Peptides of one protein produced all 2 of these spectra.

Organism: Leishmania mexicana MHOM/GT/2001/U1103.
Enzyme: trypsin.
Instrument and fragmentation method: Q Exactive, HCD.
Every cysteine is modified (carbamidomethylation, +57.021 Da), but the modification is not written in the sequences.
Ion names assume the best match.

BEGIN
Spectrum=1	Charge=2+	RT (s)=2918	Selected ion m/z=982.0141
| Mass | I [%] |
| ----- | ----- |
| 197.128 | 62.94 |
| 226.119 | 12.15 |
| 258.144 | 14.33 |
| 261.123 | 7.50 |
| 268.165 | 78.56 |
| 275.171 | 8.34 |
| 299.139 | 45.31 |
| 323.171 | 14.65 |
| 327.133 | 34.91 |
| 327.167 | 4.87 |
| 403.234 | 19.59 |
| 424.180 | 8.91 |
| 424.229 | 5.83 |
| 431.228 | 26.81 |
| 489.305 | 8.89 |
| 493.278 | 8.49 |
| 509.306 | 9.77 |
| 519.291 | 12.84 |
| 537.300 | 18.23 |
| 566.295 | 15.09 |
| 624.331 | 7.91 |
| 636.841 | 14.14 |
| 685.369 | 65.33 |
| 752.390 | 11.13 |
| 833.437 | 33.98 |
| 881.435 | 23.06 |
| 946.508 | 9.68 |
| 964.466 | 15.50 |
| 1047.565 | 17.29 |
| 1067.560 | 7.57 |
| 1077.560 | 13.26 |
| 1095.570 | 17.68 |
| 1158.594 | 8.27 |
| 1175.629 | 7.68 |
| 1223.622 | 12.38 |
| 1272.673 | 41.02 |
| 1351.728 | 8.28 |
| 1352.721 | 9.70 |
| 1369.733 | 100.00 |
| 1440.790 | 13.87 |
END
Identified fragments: 275.171 -> y2 +QK; 489.305 -> y4 +TL; 833.437 -> y7 +SQE; 946.508 -> y8 +I; 1047.565 -> y9 +T; 1175.629 -> y10 +Q; 1272.673 -> y11 +P; 636.841 -> y11 2+; 1369.733 -> y12 +P; 685.369 -> y12 2+; 1440.790 -> y13 +A; 327.133 -> b2 +YY; 424.180 -> b3 +P; 258.144 -> y2-NH3; 1158.594 -> y10-NH3; 1351.728 -> y12-H2O; 1352.721 -> y12-NH3; 299.139 -> a2; 197.128 -> int(PV); 226.119 -> int(PQ); 261.123 -> int(YP); 268.165 -> int(PVA); 323.171 -> int(PPQ); 327.167 -> int(PQT); 431.228 -> int(YPVA); 537.300 -> int(PPQTI); 624.331 -> int(PPQTIS)
Proposed sequence: YYPVAPPQTISQETLQK
Match probability: 99%
Competing matches: none found

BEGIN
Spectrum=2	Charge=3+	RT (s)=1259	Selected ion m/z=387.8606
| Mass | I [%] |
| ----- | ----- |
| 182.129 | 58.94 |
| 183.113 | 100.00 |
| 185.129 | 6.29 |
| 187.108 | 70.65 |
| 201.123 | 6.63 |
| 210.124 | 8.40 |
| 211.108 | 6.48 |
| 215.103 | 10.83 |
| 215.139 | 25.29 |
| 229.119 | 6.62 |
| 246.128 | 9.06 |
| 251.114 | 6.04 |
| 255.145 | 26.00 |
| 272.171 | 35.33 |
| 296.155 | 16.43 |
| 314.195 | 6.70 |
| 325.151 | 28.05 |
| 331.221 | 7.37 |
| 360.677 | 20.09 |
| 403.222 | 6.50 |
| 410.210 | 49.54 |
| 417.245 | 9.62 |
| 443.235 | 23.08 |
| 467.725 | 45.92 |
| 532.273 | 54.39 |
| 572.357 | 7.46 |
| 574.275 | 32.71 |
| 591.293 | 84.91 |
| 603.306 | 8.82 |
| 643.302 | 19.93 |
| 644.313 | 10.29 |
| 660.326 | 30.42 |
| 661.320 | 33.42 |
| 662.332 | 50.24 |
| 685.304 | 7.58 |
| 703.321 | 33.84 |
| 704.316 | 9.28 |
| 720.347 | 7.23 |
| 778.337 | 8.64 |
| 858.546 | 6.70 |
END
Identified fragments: 331.221 -> y2 +RR; 296.155 -> y4 2+ +ME; 720.347 -> y5 +E; 360.677 -> y5 2+; 410.210 -> y6 2+ +V; 467.725 -> y7 2+ +D; 314.195 -> y2-NH3; 443.235 -> y3-NH3; 574.275 -> y4-NH3; 703.321 -> y5-NH3; 210.124 -> b2-H2O; 211.108 -> b2-NH3; 325.151 -> b3-H2O
Proposed sequence: QVDVEMERR
Match probability: 99%
Competing matches: none found

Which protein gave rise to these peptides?
Uncharacterized protein (LMXM_33_3710, E9B5G2).

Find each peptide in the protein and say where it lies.
YYPVAPPQTISQETLQK (49-65), QVDVEMERR (70-78).

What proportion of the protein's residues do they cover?
Sequence coverage: 26/183 residues, 14%.